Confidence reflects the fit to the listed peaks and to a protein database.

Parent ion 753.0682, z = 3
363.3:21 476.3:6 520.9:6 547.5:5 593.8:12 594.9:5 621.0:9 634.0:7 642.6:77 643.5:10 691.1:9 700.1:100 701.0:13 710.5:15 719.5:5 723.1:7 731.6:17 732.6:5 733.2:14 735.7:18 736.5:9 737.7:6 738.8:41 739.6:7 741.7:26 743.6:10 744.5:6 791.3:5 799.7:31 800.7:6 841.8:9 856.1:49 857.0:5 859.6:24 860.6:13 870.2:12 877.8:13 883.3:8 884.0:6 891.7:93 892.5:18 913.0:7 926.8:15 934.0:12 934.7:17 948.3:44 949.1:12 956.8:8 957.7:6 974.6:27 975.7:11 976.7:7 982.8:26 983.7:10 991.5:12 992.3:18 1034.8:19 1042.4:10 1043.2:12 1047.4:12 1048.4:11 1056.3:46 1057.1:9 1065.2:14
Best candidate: (+43.01)-LSSGLRINRAGDDAAGLAISEK, moderate
Labelled peaks: {"363.3": "y3", "476.3": "y4", "547.5": "y5", "859.6": "y9", "974.6": "y10", "520.9": "b9²⁺", "642.6": "b12²⁺", "700.1": "b13²⁺", "799.7": "b16²⁺", "856.1": "b17²⁺", "891.7": "b18²⁺", "948.3": "b19²⁺", "991.5": "b20²⁺", "1056.3": "b21²⁺", "691.1": "b13-H2O²⁺", "982.8": "b20-H2O²⁺", "735.7": "b14²⁺ or y15-H2O²⁺", "860.6": "y9 iso1", "975.7": "y10 iso1"}

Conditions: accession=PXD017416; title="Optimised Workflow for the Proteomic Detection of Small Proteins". The material is from Bacillus subtilis subsp. subtilis str. 168. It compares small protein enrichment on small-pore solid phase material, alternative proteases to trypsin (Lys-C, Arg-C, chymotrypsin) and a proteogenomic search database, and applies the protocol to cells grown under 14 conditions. Sample conditions: strain: 168 trp+; material: cells; extract: Lys-C digest; method: LTQ Orbitrap Elite, CID. Proteolysis: trypsin. Fragmented by CID. Fragment tolerance: 0.5 m/z.